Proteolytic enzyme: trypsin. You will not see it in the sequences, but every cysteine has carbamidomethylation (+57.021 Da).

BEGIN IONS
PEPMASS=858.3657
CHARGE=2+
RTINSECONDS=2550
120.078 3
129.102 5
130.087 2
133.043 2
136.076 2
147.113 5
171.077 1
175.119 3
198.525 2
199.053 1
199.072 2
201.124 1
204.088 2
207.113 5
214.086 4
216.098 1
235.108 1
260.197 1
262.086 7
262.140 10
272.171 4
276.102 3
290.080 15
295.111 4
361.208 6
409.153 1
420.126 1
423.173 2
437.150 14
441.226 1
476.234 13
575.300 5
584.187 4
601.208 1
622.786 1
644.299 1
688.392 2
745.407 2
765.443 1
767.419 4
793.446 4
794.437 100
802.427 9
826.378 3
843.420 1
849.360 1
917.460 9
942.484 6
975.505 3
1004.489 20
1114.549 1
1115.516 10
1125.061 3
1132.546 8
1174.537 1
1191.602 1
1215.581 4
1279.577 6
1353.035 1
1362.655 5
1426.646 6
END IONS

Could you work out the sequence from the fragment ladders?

The precursor is at m/z 858.3657, its charge is 2+, and its neutral mass is 1714.717 Da.

y series, C-terminal residue first, counted from water plus a proton (19.018):
y1 147.113: +128.095 = K
y2 262.140: +115.027 = D
y3 361.208: +99.068 = V
y4 476.234: +115.026 = D
y5 575.300: +99.066 = V
y6 688.392: +113.092 = L/I
y7 745.407: +57.015 = G
y8 802.427: +57.020 = G
y9 917.460: +115.033 = D
y10 1004.489: +87.029 = S
y11 1132.546: +128.057 = Q
y12 1279.577: +147.031 = M(+15.99)
y13 1426.646: +147.069 = F
Subtracting the last y ion from MH+: 289.08 = a gap that fits C(+57.02) + E (order open)

b ladder as read from the N-terminus, with a proton (1.007) as the base:
b2 290.080: +289.073 = a gap that fits C(+57.02) + E (order open)
b3 437.150: +147.070 = F
b4 584.187: +147.037 = M(+15.99)

What the steps support is <289.073>FM(ox)QSDGGLVDVDK; they leave the rest open. Read L as L or I.

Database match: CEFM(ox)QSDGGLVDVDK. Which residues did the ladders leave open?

289.073 = C(cam)E (calculated 289.073)
Whole peptide: calculated 1714.718 Da, measured 1714.717.

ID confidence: high
Fragment assignments: 147.113 is y1 | 262.140 is y2 | 361.208 is y3 | 476.234 is y4 | 575.300 is y5 | 688.392 is y6 | 745.407 is y7 | 802.427 is y8 | 917.460 is y9 | 1004.489 is y10 | 1132.546 is y11 | 1279.577 is y12 | 1426.646 is y13 | 290.080 is b2 | 437.150 is b3 | 584.187 is b4 | 129.102 is y1-H2O | 130.087 is y1-NH3 | 1114.549 is y11-H2O | 1115.516 is y11-NH3 | 1215.581 is y12-CH4SO | 1362.655 is y13-CH4SO | 133.043 is a1 | 262.086 is a2 | 409.153 is a3 | 849.360 is precursor-H2O++ | 216.098 is internal-QS | 276.102 is internal-M(ox)Q | 295.111 is internal-FM(ox) | 423.173 is internal-FM(ox)Q | 120.078 is immonium F